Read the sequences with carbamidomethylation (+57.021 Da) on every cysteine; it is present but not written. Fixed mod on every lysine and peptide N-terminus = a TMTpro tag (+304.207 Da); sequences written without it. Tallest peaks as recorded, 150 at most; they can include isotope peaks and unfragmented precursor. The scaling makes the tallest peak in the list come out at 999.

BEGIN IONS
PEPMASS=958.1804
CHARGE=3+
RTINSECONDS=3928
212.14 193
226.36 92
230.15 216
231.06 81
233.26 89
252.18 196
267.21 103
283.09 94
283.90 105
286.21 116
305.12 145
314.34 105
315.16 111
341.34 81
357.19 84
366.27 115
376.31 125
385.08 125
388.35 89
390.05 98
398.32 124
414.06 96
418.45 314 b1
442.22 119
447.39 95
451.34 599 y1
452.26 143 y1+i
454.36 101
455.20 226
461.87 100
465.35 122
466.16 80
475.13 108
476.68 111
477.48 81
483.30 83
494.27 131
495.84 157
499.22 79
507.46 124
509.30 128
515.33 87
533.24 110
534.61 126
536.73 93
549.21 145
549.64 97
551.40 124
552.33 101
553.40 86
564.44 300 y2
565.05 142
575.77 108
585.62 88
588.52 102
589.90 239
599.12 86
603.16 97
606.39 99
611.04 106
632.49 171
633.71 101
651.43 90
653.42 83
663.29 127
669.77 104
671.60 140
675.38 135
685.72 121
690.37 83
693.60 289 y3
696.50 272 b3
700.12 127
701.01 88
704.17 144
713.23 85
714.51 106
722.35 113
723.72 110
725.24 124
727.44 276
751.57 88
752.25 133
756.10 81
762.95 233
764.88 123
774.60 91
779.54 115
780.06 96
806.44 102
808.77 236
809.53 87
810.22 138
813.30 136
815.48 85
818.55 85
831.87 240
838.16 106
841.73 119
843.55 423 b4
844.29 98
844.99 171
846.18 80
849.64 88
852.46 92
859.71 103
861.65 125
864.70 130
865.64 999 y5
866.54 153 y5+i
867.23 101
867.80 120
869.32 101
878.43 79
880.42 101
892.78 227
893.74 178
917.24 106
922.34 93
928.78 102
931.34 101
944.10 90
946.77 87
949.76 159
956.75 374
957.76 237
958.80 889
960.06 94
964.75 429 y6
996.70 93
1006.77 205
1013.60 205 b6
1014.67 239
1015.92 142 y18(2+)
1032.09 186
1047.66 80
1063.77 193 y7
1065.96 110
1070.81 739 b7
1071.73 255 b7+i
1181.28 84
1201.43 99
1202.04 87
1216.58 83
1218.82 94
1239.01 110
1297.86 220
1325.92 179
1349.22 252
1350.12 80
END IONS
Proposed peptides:
1) IMM(+15.99)FIGGPATQGPGMVVGDELK - 55%
2) IM(+15.99)MFIGGPATQGPGMVVGDELK - 40%
The fragments leave the site open.
Protein match: Protein transport protein Sec23A (Sec23a, Q01405); Species: Mus musculus

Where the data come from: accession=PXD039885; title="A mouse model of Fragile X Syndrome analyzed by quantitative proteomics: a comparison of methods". Biological source: Mus musculus. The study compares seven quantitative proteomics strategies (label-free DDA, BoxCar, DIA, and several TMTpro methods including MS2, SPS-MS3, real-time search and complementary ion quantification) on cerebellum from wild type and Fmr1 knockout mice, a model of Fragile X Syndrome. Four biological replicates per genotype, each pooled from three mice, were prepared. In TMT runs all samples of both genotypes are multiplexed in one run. Sample conditions: material: cerebellum; tmt mix: wild type and Fmr1 knockout. The digestion used trypsin. Note that the data were acquired on Orbitrap Eclipse with HCD fragmentation. Low-resolution MS/MS; allow 0.5 m/z on fragment masses.